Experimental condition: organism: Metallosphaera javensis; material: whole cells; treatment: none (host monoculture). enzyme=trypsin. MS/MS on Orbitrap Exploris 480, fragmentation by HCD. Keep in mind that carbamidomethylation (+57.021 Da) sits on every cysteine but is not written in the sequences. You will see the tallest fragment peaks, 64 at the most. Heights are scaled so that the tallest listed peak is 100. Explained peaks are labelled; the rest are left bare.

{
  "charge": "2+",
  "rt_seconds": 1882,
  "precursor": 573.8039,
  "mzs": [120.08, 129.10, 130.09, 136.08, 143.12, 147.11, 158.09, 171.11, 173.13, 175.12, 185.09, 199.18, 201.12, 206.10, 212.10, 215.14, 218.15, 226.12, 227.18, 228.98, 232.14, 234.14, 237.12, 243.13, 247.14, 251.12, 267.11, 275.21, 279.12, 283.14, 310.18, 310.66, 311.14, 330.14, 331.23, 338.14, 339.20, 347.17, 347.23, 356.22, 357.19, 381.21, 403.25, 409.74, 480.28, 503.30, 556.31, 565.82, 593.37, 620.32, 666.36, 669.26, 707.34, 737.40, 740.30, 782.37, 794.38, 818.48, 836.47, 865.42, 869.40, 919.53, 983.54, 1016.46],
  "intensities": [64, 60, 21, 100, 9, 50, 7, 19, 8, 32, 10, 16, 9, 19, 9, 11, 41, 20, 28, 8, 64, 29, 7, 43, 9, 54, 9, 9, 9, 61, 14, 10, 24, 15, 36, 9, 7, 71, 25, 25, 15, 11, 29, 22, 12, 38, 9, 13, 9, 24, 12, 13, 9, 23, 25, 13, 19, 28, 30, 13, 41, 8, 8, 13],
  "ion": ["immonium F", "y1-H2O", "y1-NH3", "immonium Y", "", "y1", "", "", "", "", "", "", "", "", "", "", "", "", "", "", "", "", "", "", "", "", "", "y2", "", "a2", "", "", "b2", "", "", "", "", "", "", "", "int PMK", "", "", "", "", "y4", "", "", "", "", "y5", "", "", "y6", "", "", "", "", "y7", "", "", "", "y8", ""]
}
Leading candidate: YFVAYPMKK
ID confidence: confident
Chemical formula: C57H83N11O12S | Monoisotopic mass: 1145.5943 Da | Precursor error: -1.0 ppm | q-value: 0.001 | Measured neutral mass: 1145.593 Da | Residues the ladder does not order: P6-M7